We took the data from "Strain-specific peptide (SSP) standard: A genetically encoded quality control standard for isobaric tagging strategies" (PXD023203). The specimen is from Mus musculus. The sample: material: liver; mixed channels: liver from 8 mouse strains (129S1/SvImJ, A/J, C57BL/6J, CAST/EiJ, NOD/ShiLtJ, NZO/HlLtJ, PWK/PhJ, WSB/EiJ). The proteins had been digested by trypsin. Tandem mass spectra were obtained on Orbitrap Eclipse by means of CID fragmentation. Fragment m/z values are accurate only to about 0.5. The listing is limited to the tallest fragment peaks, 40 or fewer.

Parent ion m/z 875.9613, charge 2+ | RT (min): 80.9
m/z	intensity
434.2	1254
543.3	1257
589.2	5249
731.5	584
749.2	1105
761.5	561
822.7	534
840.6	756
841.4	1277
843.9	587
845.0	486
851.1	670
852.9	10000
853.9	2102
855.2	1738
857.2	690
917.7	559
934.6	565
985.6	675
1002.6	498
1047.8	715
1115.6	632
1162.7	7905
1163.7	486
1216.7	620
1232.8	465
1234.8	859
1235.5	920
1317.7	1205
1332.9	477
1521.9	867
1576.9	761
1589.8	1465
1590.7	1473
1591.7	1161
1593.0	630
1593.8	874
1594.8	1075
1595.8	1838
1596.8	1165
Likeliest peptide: (tmtpro)-ETTIQGLDGLS(fo)ER [85%]
Formula: C67[13C]7H124N18[15N]2O28; Calculated mass: 1749.9069 Da; Share of listed intensity explained: 40%; Backbone bonds with an ion: 9 of 12; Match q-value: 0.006; Protein: Fructose-bisphosphate aldolase B (Aldob, Q91Y97); Location: 122-134; Organism: Mus musculus; Neutral mass: 1749.908 Da; Residues the ladder does not order: Q5-G6, G9-L10, S11-E12
Peak annotations: b8+ 1162.7; y5+ 589.2; b1+ 434.2; y12+ 1317.7; b4+ 749.2; b12+ 1576.9; b7+ 1047.8; y9-NH3+ 985.6; y10+ 1115.6; y11+ 1216.7; b4-H2O+ 731.5; b6+ 934.6; y9+ 1002.6; b8+ isotope 1163.7; b10+ 1332.9